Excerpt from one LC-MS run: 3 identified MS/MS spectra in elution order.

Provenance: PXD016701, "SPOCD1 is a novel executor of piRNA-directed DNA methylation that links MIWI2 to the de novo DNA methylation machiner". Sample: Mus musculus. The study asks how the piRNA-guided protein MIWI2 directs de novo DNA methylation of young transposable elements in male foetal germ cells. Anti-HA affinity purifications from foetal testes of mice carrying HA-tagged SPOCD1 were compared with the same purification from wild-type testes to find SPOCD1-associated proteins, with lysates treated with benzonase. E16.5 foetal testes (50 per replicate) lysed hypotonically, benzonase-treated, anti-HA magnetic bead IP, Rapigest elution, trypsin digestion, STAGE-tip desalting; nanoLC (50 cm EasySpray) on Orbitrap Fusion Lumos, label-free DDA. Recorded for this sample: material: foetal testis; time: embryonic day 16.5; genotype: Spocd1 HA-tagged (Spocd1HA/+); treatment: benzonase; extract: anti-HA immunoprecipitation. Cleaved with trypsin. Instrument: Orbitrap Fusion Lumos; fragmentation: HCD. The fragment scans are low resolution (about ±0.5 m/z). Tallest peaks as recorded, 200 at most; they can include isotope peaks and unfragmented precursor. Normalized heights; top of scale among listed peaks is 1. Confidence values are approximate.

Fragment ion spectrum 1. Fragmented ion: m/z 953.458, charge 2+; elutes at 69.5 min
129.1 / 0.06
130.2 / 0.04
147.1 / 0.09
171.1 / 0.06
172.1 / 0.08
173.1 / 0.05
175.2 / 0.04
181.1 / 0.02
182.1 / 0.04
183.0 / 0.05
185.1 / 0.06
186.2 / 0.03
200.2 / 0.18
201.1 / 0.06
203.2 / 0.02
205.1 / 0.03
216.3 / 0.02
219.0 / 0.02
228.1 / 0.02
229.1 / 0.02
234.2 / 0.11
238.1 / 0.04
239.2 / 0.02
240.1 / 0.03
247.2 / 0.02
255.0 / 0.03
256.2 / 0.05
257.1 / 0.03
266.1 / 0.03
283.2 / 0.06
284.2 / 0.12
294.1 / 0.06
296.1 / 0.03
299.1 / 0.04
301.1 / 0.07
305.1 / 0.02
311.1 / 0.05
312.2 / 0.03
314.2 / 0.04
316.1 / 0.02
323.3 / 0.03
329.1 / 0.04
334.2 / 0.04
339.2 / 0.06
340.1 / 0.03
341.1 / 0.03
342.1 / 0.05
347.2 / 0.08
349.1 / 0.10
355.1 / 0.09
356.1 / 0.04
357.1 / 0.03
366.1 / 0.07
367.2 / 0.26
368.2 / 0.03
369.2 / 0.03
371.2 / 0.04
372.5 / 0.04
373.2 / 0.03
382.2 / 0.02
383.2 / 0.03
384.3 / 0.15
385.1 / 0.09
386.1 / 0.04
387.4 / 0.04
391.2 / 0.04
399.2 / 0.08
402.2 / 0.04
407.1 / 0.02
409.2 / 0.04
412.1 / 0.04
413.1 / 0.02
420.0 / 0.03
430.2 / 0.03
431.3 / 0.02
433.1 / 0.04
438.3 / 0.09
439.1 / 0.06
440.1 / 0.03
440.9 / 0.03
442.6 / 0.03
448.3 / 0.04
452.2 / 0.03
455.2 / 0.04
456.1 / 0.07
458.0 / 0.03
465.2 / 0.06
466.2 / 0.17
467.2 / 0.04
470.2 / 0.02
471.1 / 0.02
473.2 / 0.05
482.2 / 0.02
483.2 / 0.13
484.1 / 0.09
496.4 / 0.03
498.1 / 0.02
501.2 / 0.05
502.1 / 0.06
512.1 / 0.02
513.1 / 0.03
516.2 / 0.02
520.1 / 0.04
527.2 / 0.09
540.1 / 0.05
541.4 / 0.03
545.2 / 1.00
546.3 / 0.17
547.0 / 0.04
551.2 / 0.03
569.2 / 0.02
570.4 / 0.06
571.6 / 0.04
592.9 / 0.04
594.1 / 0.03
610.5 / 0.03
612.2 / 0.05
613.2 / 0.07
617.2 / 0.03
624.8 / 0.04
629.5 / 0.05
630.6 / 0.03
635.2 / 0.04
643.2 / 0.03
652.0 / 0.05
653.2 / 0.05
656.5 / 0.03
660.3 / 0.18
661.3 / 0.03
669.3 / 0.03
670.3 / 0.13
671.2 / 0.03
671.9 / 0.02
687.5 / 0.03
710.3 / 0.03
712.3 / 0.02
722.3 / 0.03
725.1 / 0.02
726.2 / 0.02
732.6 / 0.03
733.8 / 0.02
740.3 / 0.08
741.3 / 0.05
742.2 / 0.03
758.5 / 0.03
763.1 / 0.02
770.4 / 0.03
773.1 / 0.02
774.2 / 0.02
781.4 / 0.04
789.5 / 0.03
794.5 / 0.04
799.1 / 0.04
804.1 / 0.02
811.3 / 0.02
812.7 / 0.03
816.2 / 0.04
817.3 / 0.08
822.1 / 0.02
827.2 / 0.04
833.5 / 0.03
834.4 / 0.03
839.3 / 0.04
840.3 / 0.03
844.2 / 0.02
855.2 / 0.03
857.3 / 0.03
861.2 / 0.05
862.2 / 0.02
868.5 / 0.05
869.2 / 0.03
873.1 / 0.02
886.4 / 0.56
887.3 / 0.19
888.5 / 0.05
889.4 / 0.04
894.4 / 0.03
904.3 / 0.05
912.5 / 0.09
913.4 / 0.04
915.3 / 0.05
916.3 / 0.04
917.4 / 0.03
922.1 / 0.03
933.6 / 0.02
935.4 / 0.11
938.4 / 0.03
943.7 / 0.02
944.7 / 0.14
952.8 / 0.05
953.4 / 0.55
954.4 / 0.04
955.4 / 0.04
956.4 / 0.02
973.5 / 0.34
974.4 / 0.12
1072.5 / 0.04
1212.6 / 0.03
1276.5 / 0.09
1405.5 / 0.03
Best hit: QATTVEGM(+15.99)VSPEDPTLSK, probability 0.99
Mods: oxidation on M8 | Neutral mass: 1904.901 Da
Assigned peaks:
129.1,y1-H2O
147.1,y1
172.1,a2
183.0,b2-NH3
200.2,b2
234.2,y2
284.2,b3-NH3
301.1,b3
347.2,y3
384.3,b4-H2O
402.2,b4
430.2,y4-H2O
448.3,y4
473.2,a5
483.2,b5-H2O
501.2,b5
527.2,y5-H2O
545.2,y5
546.3,y5+i
612.2,b6-H2O
613.2,b6-NH3
660.3,y6
661.3,y6+i
669.3,b7-H2O
670.3,b7-NH3
671.2,b7-NH3+i
817.3,b8-NH3
834.4,b8
886.4,y8
887.3,y8+i
915.3,b9-H2O
944.7,precursor-H2O²⁺
973.5,y9
974.4,y9+i
1072.5,y10
1276.5,y12

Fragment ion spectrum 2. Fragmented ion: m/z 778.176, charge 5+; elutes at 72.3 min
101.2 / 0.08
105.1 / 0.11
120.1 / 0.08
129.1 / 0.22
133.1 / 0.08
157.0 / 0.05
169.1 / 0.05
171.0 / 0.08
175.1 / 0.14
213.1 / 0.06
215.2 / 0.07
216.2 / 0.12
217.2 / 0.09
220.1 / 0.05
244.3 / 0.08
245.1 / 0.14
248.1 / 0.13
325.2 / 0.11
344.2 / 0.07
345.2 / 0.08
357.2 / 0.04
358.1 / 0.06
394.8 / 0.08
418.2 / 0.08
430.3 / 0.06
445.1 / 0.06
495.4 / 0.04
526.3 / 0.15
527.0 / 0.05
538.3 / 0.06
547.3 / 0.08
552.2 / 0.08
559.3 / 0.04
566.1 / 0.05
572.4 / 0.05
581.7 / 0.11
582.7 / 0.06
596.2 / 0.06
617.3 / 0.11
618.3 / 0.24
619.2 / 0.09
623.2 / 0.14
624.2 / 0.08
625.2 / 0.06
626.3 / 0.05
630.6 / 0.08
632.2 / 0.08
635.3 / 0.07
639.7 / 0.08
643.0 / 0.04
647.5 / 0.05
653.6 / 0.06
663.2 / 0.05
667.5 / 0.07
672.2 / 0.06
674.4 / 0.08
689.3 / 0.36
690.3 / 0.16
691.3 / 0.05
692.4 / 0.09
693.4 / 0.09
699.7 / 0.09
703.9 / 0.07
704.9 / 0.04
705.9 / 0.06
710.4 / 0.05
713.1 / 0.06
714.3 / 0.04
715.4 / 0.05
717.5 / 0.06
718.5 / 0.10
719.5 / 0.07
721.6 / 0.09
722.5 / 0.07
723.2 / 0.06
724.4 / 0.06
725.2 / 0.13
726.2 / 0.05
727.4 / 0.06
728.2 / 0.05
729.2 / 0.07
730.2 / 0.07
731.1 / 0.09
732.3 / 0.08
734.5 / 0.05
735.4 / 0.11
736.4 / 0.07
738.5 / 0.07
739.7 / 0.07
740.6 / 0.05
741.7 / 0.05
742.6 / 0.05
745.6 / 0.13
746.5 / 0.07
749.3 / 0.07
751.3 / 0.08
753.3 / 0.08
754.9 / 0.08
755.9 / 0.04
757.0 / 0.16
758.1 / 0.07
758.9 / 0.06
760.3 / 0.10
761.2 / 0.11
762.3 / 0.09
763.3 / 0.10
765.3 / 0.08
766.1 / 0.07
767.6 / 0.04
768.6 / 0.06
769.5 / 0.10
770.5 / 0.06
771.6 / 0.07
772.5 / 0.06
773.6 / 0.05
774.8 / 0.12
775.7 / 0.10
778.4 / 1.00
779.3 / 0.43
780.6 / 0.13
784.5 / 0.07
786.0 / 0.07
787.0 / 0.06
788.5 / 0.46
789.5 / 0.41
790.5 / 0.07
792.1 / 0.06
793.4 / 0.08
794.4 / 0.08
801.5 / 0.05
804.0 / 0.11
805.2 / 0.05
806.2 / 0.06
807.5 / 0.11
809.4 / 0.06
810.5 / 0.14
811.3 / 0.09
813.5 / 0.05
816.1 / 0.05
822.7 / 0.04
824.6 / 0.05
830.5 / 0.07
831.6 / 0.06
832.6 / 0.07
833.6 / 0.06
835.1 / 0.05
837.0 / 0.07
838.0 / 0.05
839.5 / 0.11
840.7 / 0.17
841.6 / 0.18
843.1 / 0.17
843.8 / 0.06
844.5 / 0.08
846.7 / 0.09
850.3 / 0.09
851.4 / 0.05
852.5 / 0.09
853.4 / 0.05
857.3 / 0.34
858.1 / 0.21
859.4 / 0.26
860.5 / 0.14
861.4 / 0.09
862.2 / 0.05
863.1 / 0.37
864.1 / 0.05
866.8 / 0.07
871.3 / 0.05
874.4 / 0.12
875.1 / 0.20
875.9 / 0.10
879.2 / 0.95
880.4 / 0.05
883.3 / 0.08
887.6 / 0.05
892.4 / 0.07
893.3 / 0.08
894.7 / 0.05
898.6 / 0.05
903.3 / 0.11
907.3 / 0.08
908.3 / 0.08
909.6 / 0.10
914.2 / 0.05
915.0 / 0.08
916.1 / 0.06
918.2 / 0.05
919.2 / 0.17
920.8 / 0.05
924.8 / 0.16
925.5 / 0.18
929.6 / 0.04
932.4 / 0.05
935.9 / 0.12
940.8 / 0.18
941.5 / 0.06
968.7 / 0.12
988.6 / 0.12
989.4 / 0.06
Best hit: GASC(+57.02)SGEEEGARLPEGKPVQVATPM(+15.99)VASSEAVAAEKDR, probability 0.99
Mods: carbamidomethylation on C4 and oxidation on M25 | Neutral mass: 3885.844 Da
Assigned peaks:
129.1,b2
175.1,y1
216.2,b3
418.2,y3
547.3,y4
618.3,y5
619.2,y5+i
689.3,y6
690.3,y6+i
760.3,b8-H2O
788.5,y7
859.4,y8
860.5,y8+i
907.3,b9
988.6,y9 or y19²⁺

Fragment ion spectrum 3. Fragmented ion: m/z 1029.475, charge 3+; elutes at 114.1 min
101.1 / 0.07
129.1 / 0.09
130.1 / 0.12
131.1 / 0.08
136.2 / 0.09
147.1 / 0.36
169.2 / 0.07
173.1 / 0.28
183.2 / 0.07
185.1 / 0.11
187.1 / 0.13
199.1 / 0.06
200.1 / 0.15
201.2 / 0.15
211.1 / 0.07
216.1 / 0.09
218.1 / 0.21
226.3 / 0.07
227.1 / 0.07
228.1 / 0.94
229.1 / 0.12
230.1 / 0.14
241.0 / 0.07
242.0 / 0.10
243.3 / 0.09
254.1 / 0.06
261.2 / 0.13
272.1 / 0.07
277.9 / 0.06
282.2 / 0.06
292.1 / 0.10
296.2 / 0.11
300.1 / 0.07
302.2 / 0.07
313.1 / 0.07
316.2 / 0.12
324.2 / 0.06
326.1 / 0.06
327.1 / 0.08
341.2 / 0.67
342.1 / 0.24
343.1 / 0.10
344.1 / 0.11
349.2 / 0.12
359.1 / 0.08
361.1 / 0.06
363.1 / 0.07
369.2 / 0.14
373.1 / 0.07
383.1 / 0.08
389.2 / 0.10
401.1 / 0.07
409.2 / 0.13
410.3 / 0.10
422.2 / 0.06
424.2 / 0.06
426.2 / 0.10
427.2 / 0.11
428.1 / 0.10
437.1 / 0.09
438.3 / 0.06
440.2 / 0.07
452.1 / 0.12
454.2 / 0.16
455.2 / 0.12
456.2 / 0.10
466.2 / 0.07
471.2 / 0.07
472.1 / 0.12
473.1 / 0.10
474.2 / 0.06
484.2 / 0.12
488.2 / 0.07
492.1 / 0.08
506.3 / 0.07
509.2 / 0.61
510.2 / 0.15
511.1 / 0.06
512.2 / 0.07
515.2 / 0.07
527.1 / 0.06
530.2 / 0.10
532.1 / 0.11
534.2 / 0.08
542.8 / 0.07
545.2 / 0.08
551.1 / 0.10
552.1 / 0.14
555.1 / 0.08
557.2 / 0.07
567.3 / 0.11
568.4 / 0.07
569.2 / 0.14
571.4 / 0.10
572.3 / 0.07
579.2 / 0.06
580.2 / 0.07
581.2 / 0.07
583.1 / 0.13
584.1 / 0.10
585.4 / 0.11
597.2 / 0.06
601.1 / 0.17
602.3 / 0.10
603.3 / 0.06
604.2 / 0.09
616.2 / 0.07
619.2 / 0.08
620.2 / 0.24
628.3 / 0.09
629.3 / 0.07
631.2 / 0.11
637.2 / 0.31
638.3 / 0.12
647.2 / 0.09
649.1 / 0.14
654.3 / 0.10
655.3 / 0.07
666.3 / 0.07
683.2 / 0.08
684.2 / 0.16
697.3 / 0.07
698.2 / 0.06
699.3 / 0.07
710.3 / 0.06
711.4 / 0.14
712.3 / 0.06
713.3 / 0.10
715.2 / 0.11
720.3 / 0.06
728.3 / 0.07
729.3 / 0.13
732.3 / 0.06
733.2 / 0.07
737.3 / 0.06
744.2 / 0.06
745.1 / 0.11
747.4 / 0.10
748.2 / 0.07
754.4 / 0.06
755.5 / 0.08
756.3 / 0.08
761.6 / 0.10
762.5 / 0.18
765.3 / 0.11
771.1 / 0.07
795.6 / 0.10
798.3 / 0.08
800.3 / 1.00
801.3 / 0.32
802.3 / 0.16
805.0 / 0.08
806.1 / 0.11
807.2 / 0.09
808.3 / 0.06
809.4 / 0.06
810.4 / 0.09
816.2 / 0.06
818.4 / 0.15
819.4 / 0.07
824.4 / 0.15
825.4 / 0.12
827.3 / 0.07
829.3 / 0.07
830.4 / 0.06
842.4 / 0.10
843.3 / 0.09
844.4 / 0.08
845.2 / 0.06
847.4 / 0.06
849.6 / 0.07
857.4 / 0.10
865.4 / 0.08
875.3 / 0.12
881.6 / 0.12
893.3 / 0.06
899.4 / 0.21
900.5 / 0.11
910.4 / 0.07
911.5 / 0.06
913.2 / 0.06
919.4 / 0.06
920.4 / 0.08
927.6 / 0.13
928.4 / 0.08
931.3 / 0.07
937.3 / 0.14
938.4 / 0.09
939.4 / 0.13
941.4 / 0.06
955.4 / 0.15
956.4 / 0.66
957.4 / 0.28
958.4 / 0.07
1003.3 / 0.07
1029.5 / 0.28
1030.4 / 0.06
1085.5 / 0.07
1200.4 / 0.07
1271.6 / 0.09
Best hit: LNLLDDGTLM(+15.99)IQNTQEADEGVYQC(+57.02)MAK, probability 0.99
Mods: oxidation on M10 and carbamidomethylation on C24 | Neutral mass: 3085.403 Da
Assigned peaks:
147.1,y1
211.1,b2-NH3
218.1,y2
228.1,b2
324.2,b3-NH3
341.2,b3
349.2,y3
454.2,b4
492.1,y4-NH3
509.2,y4
510.2,y4+i
569.2,b5
619.2,y5-H2O
620.2,y5-NH3
637.2,y5
638.3,y5+i
666.3,b6-H2O
713.3,a7
729.3,b13²⁺
800.3,y6
801.3,y6+i
842.4,b8
899.4,y7
900.5,y7+i
955.4,b9
956.4,y8
957.4,y8+i
1200.4,y10
1271.6,y11